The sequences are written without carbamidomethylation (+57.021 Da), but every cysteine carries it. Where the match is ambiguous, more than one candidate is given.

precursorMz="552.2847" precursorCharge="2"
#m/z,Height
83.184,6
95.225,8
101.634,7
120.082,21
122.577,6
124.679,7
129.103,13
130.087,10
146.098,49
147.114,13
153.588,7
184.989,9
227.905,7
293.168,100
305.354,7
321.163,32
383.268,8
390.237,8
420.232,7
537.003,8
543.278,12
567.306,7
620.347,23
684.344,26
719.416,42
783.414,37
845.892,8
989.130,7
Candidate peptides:
1. [Delta:H(2)C(2)]-FFVFM[Oxidation]SGVK, leaning
Measured neutral mass: 1102.555 Da
Interpreted peaks:
ion	m/z
imm F	120.082
y1-H2O	129.103
y1-NH3	130.087
a1	146.098
y1	147.114
a2	293.168
b2	321.163
y4	390.237
b3	420.232
precursor-H2O++	543.278
b4	567.306
y6-CH4SO	620.347
y6	684.344
y7-CH4SO	719.416
y7	783.414

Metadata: The sample was taken from Prevotella intermedia ATCC 25611 = DSM 20706. The sample: strain: ATCC 25611. Proteins were cut into peptides with trypsin. Recorded on Orbitrap Fusion Lumos.